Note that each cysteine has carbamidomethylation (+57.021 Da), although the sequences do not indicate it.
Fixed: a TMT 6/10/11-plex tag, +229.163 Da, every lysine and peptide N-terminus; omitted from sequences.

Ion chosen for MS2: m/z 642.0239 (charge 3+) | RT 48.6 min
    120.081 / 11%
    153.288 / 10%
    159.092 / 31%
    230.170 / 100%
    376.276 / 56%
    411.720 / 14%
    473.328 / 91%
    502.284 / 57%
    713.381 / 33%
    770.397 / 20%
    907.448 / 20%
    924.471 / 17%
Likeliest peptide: TGNPNGPGLVEWPK
Confidence: 0.90
PTMs: only the fixed ones | Theoretical neutral mass: 1923.0620 Da | Mass error: -6.3 ppm | Intensity explained: 92% | Bond coverage: 6 of 13 | From protein: Uncharacterized protein ces2b (ces2b, A0A8M9PZ17) | Position in protein: 1025-1038 | Protein's organism: Danio rerio | Order not shown by the fragments: T1-N3, P4-N5, P7-G8, L9-W12
Fragment ions: 159.092 is imm. W | 230.170 is tag ion | 376.276 is y1 | 473.328 is y2 | 502.284 is b3 | 713.381 is b5 | 770.397 is b6 | 907.448 is b8-NH3 | 924.471 is b8

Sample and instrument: Sample source (organism): Danio rerio. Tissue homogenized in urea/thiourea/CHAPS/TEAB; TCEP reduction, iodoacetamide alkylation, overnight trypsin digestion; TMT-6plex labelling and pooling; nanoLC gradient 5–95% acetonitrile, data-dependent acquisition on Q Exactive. Sample details: material: liver; time: 21 days exposure. Digestion was done with trypsin. Run on Q Exactive.